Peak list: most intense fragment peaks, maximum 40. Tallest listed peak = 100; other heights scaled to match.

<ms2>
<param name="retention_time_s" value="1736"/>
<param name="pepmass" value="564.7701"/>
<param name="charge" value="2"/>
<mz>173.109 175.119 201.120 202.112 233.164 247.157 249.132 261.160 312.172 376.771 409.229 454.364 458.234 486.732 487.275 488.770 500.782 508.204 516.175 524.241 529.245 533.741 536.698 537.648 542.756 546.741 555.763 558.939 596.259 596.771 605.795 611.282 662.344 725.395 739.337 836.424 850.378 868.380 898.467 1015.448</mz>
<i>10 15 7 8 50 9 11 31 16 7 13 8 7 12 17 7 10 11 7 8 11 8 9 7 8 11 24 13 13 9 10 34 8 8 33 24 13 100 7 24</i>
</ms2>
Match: LFEQSDAYR, probability 0.99
PTMs: none; Chemical formula: C50H73N13O17; Monoisotopic mass: 1127.5247 Da; Precursor error: +0.8 ppm; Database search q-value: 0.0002; Protein: DNA-directed RNA polymerase subunit beta (TGME49_258210, A0A125YPG6); Observed mass: 1127.526 Da; Residues whose order the peaks leave open: D6-Y8
Assigned peaks:
y7: 868.380
a2: 233.164
y5: 611.282
y6: 739.337
b2: 261.160
y8: 1015.448
p-H2O++: 555.763
y1: 175.119
y4: 524.241

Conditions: The sample material stems from Toxoplasma gondii ME49. Recorded for this sample: extract: streptavidin enrichment of biotinylated proteins, in-gel tryptic digest. Proteolytic enzyme: trypsin.